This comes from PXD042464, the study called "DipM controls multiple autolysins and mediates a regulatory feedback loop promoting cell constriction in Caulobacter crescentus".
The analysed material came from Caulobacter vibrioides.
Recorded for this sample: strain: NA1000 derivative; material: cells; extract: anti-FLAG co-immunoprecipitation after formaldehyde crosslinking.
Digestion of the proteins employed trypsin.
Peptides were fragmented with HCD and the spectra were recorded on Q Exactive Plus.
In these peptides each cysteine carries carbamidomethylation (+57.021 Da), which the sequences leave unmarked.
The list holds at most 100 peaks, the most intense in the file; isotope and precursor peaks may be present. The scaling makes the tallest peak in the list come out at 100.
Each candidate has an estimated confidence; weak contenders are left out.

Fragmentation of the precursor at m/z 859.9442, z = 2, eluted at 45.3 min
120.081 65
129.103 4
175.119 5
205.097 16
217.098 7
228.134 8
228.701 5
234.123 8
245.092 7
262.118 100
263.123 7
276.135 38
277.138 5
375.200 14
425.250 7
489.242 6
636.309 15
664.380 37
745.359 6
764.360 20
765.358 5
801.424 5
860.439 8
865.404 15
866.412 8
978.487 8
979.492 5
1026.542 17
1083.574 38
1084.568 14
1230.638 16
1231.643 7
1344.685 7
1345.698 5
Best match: FNINFGPQHPAAHGVL
Chance of being right: 99%
Formula: C80H115N23O20; Intensity explained: 74%; From protein: NADH-quinone oxidoreductase subunit D (nuoD, Q9A6X4); Location: 13-28; Organism: Caulobacter vibrioides; Measured neutral mass: 1717.874 Da; Cleavage: one end was not made by the enzyme; Residues whose order the peaks leave open: F1-N2, P7-Q8, P10-A12, H13-L16
Fragment annotation: 120.081 (immonium F) | 205.097 (int FG) | 228.134 (int NI) | 234.123 (a2) | 245.092 (b2-NH3) | 262.118 (b2) | 263.123 (b2 13C) | 375.200 (b3) | 425.250 (y4) | 489.242 (b4) | 636.309 (b5) | 664.380 (y7) | 801.424 (y8) | 1026.542 (y10) | 1083.574 (y11) | 1084.568 (y11 13C) | 1230.638 (y12) | 1231.643 (y12 13C) | 1344.685 (y13) | 1345.698 (y13 13C)